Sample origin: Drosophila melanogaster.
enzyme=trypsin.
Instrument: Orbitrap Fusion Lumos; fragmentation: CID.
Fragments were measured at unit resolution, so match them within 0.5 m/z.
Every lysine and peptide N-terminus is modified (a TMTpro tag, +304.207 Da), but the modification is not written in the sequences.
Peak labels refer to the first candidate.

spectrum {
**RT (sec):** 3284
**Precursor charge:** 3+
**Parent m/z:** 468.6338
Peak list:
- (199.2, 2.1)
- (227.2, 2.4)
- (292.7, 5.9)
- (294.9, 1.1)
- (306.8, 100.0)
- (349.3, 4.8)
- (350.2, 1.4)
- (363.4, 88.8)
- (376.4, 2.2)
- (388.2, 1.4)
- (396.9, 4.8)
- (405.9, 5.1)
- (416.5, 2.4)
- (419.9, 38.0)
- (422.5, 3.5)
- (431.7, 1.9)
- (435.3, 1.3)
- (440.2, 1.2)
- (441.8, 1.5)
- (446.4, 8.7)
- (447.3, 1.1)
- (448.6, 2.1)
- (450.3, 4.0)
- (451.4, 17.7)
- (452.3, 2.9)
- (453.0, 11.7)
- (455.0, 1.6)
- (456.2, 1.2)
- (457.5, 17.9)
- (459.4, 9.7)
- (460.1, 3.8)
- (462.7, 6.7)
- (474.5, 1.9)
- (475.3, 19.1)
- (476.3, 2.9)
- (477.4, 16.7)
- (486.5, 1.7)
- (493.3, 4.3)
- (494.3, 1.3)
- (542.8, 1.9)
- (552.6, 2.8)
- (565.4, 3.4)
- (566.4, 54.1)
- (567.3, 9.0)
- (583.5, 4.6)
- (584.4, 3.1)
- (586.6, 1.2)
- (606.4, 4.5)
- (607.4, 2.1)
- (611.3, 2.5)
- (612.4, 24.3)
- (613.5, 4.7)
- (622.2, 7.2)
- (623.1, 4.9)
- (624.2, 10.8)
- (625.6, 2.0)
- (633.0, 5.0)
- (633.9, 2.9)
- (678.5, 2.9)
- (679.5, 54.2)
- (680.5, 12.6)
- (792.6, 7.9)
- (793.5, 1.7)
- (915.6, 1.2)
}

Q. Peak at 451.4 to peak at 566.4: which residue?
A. The residue matching the gap of 115.0 is aspartate (D), residue mass 115.0.

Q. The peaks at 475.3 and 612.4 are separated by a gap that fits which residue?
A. The gap equals 137.1 and corresponds to histidine (H), which has a residue mass of 137.1.

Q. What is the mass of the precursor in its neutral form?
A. 1402.880 Da, the result of (m/z minus 1.00728) times 3.

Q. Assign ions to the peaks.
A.
- 306.8: b3 2+
- 363.4: b4 2+
- 376.4: b1
- 396.9: y4 2+
- 419.9: b5 2+
- 451.4: y1
- 452.3: y1 13C
- 475.3: b2
- 476.3: b2 13C
- 477.4: b6 2+
- 566.4: y2
- 567.3: y2 13C
- 612.4: b3
- 613.5: b3 13C
- 679.5: y3
- 680.5: y3 13C
- 792.6: y4
- 793.5: y4 13C

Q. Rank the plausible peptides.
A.
1. AVHILDK (0.98)

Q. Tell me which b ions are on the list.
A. b1, b2, b3, b4, b5 and b6.

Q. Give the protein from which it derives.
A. Pyruvate carboxylase (Pcb, Q0E9E2), residues 1105 to 1111; the same sequence is also encoded elsewhere (other genes: 1).